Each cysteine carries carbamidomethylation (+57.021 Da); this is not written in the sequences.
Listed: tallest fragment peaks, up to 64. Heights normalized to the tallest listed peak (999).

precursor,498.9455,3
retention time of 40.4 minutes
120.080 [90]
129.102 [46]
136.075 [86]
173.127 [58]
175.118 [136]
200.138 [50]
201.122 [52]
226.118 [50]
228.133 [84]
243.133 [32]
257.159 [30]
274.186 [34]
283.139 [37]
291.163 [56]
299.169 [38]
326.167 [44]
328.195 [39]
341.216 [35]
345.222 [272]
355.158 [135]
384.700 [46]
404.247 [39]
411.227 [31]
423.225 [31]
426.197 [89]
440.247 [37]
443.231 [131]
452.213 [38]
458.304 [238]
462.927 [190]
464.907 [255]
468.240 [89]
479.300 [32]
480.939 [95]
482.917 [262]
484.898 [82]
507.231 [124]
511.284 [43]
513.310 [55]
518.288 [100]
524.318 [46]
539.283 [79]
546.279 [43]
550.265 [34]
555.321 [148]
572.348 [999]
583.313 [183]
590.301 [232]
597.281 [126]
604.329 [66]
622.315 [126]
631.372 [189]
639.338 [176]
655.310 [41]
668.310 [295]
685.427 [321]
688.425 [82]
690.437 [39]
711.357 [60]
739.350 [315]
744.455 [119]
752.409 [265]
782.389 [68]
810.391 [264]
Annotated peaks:
- y1, 175.118
- y2, 274.186
- y3, 345.222
- y4, 458.304
- y5, 572.348
- y6, 685.427
- b4, 426.197
- b5, 539.283
- b6, 668.310
- b7, 739.350
- b8, 810.391
- y2-NH3, 257.159
- y3-NH3, 328.195
- y5-NH3, 555.321
- a5, 511.284
- int. AIN, 299.169
- int. INI, 341.216
- int. PQE, 355.158
- int. PQEL, 468.240
- int. PQELE, 597.281
Match: APQELEAAINIAVR
Chance of being right: 0.99
Runners-up: none
Modified residues: none; Formula: C65H111N19O21; Bond coverage: 10 of 13; Observed mass: 1493.815 Da

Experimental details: The sample derives from Polytomella sp. SAG 198.80. Sample details: strain: SAG 198.80; material: cells; medium: HAP medium with acetate (1 gC/L); time: exponential growth phase. Digestion was done with trypsin. MS used: Q Exactive HF.